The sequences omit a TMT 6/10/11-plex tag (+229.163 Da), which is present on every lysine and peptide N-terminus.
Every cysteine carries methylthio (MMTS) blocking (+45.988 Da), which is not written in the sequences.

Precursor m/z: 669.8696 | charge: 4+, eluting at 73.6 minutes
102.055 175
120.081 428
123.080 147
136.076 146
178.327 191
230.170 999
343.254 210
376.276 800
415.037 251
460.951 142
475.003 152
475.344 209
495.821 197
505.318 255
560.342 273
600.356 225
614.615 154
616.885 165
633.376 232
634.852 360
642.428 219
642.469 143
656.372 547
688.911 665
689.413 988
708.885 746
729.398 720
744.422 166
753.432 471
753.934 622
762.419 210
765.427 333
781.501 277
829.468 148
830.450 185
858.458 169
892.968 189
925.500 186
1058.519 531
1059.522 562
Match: LEQQ[Deamidated]VDDLEGSLEQEKK
Conf.: fairly confident, 95%
Elemental formula: C107[13C]12H197N24[15N]3O41
Intensity explained: 56%
Bond coverage: 10 of 16
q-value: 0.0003
Order taken from the database: E2-Q3, V5-D7, G10-S11, Q14-K16
What each peak is: 102.055 -> imm E, 230.170 -> whole tag, 343.254 -> b1, 376.276 -> y1, 495.821 -> y4(2+), 560.342 -> y5(2+), 600.356 -> b3, 616.885 -> y6(2+), 688.911 -> y8(2+), 689.413 -> y8(2+) 13C, 729.398 -> b4, 744.422 -> y9-H2O(2+), 753.432 -> y9(2+), 753.934 -> y9(2+) 13C, 1058.519 -> b7, 1059.522 -> b7 13C

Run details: Derived from Mus musculus. The sample: strain: C57BL/6J; material: quadriceps muscle; extract: TiO2 phosphopeptide enrichment (acetyl-lysine flow-through); sex: male; mixed groups: young, aged, aged + Corylin, pooled reference. Proteolysis: trypsin. Analysis was carried out on Orbitrap Fusion Lumos.